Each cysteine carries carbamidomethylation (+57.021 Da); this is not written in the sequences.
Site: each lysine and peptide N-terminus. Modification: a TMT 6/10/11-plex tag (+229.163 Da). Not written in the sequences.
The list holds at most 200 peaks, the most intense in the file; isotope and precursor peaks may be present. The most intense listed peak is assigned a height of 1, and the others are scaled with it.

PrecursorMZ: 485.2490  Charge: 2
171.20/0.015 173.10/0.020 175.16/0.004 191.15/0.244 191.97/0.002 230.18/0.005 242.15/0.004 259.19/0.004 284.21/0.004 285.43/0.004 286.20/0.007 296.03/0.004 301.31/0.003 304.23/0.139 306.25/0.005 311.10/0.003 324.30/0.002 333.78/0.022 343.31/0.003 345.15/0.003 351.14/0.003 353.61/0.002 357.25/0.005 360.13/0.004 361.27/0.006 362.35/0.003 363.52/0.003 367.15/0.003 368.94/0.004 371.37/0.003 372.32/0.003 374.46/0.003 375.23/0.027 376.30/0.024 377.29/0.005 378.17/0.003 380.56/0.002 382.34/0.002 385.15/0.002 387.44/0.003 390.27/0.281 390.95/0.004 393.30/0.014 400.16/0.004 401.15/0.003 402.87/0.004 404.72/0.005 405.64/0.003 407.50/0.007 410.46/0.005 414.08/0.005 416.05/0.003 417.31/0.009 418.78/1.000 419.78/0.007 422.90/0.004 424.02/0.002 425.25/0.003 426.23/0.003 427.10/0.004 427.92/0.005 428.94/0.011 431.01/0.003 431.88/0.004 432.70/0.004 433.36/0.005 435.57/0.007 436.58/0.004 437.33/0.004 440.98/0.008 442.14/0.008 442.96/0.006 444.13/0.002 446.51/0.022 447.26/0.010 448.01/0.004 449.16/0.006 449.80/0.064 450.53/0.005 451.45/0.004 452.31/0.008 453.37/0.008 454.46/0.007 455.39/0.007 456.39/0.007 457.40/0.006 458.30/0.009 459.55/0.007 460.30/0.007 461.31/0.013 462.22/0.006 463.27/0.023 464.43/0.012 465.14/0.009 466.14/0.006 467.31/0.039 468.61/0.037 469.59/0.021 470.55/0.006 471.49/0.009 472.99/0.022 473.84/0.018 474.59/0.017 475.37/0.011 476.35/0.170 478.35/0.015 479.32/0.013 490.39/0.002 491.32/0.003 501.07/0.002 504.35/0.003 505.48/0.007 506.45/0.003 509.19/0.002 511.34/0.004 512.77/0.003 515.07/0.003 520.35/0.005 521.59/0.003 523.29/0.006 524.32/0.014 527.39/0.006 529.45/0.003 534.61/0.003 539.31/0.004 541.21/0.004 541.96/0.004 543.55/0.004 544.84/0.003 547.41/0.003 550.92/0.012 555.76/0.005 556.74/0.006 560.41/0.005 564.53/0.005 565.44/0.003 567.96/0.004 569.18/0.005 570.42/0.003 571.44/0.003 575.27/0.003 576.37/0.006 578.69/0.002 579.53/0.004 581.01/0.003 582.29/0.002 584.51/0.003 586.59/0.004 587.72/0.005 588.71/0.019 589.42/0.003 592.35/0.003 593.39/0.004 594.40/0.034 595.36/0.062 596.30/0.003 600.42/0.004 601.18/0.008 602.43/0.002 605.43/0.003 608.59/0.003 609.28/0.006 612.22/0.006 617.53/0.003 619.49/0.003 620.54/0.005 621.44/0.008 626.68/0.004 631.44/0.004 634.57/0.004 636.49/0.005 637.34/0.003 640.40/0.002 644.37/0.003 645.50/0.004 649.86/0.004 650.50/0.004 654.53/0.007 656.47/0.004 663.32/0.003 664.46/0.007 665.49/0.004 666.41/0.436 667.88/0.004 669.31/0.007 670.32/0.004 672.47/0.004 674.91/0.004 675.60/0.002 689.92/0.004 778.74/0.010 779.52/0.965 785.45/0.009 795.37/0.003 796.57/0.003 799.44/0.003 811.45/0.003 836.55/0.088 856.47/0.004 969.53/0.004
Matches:
- MYAALGD (99%)
Elemental formula: C40[13C]4H69N8[15N]O13S | Matched intensity: 46% | Bonds covered: 4 of 6 | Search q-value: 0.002 | Organism: Homo sapiens | Measured neutral mass: 968.483 Da | Termini: one end was not made by the enzyme
What each peak is:
- 191.15: y2
- 304.23: y3
- 375.23: y4
- 476.35: precursor-H2O^2
- 595.36: b3
- 596.30: b3 isotope
- 666.41: b4
- 779.52: b5
- 836.55: b6

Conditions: Material from Homo sapiens was analysed. Sample details: run type: fraction series; strain: Jurkat; material: cells; health: T-cell acute lymphoblastic leukemia cell line; time: 4 hours; tmt channels: vehicle (DMSO) x3, ALV1 1 µM, ALV2 1 µM; fraction: 11. The protein sample was treated with trypsin for digestion. MS instrument: Orbitrap Fusion Lumos | fragmentation: CID. MS2 resolution: low (0.5 m/z tolerance).